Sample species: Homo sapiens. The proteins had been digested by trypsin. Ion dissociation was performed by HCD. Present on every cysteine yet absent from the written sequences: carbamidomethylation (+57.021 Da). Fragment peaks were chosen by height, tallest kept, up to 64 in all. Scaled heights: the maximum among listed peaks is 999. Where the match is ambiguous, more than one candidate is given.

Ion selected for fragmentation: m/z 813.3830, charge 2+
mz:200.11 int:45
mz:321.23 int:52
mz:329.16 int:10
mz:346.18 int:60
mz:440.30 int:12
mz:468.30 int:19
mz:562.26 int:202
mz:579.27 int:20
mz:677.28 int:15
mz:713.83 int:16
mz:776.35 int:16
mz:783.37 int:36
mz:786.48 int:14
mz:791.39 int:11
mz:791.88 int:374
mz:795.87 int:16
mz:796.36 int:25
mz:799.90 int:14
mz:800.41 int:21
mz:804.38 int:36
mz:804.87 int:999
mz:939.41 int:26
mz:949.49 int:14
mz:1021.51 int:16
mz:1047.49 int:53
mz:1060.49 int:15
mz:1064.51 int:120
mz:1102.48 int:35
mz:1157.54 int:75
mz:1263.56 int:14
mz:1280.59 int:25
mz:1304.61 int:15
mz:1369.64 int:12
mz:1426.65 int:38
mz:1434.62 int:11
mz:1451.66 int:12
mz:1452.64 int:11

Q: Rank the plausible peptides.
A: [Carbamyl]-RGPGLYYVDSEGNR
Conf.: confident, 99%

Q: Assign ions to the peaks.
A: 200.11 (b1), 329.16 (y3-NH3), 346.18 (y3), 562.26 (y5), 677.28 (y6), 713.83 (y13²⁺), 776.35 (y7), 804.38 (parent-H2O²⁺), 804.87 (parent-NH3²⁺), 939.41 (y8), 949.49 (b8), 1047.49 (b9-NH3), 1064.51 (b9), 1102.48 (y9), 1263.56 (b11-NH3), 1280.59 (b11), 1369.64 (y12), 1426.65 (y13), 1434.62 (b13-NH3), 1451.66 (b13)

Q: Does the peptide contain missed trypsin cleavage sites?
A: Total missed: 1 (after R1).

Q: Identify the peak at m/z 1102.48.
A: m/z 1102.48, ion y9, the last 9 residues (YYVDSEGNR), charge 1+.